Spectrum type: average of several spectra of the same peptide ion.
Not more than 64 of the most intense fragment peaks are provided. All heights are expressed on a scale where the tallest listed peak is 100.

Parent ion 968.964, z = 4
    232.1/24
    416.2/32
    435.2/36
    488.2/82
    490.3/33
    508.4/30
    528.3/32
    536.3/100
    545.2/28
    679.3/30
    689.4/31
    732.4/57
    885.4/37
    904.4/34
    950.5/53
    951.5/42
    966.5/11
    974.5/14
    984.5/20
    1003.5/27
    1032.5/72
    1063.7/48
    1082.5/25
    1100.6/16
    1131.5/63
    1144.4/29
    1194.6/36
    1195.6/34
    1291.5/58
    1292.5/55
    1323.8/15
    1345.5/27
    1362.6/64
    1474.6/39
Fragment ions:
488.2  y4
1032.5  y8
1131.5  y9 +V
1291.5  y10 +C(+57.02)
1362.6  y11 +A
974.5  y16 2+
435.2  b4
536.3  b5 +T
732.4  b7 +PV
885.4  y7-H2O
1345.5  y11-NH3
1082.5  b12-NH3
1292.5  y10 13C
Best candidate: ASYITPVPGGVGPMTVATLIENTLQAC(+57.02)VEYHDPQDE - 0.90
Molecular formula: C169H262N42O58S2; Intensity explained: 52%; From protein: Bifunctional protein FolD (folD, P24186); Location: 253-288; Stretches of unproven order: A1-I4, P6-V7, P8-I20, E21-Q25, E29-D32, P33-E36

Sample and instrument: The sample originates from Escherichia coli. Fragmentation was done with HCD. Fragments were measured at unit resolution, so match them within 0.5 m/z.